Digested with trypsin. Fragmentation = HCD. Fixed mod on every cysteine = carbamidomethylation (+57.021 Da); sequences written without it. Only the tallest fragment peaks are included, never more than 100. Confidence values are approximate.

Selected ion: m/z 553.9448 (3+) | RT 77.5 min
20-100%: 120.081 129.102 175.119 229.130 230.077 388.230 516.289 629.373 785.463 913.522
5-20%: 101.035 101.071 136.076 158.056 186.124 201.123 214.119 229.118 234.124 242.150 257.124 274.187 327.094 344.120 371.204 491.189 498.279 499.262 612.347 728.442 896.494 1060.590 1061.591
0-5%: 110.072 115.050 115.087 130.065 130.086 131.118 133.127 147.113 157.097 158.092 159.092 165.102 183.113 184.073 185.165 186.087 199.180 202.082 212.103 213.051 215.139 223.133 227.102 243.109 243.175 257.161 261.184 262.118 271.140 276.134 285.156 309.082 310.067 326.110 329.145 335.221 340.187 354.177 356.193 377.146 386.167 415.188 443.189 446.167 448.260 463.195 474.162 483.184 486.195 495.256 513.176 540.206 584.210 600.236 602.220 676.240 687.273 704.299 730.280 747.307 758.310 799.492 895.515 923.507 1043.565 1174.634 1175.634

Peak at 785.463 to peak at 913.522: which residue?
The two peaks differ by 128.059; this matches glutamine (Q), residue mass 128.059.

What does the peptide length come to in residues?
15 residues long.

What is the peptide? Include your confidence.
[Carbamyl]-GGVNDNFQGVLQNVR (prob. 0.99)

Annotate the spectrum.
175.119 = y1, 274.187 = y2, 388.230 = y3, 516.289 = y4, 629.373 = y5, 728.442 = y6, 785.463 = y7, 913.522 = y8, 1060.590 = y9, 1174.634 = y10, 101.035 = b1, 158.056 = b2, 257.124 = b3, 486.195 = b5, 600.236 = b6, 747.307 = b7, 158.092 = y1-NH3, 257.161 = y2-NH3, 371.204 = y3-NH3, 498.279 = y4-H2O, 499.262 = y4-NH3, 612.347 = y5-NH3, 896.494 = y8-NH3, 1043.565 = y9-NH3, 730.280 = b7-NH3, 229.130 = a3, 129.102 = int. GV-CO, 157.097 = int. GV, 186.087 = int. QG, 186.124 = int. VN-CO, 202.082 = int. ND-CO, 214.119 = int. VN, 230.077 = int. ND, 234.124 = int. NF-CO, 242.150 = int. LQ, 243.109 = int. QN, 262.118 = int. NF, 271.140 = int. GVN, 276.134 = int. FQ, 285.156 = int. QGV, 329.145 = int. VND, 344.120 = int. NDN, 356.193 = int. LQN, 377.146 = int. DNF, 386.167 = int. GVND, 443.189 = int. VNDN, 491.189 = int. NDNF, 101.071 = immonium Q, 120.081 = immonium F, 1061.591 = y9 iso1, 1175.634 = y10 iso1

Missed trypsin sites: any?
No missed sites.

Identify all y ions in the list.
y1, y2, y3, y4, y5, y6, y7, y8, y9 and y10.